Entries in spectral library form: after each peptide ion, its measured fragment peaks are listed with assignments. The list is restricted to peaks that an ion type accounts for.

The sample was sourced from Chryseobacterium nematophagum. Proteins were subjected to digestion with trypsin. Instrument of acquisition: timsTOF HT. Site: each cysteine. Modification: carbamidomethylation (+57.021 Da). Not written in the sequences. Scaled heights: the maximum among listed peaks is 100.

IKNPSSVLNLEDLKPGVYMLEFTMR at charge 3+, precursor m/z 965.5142
2539.295  100 = y22
2653.336  95 = y23
1343.652  37 = y11
1551.872  30 = b14
1584.824  20 = y13
2169.107  17 = y18
356.228  14 = b3
2781.431  9 = y24
1471.740  9 = y12
242.187  7 = b2
1090.504  6 = y8
2056.017  5 = y17
2268.194  5 = y19
2355.212  5 = y20
736.376  5 = y12^2+
2572.344  4 = b23-NH3
1310.711  4 = b12
2442.237  4 = y21
1941.992  4 = y16
2521.259  4 = y22-H2O
Est. probability: 0.99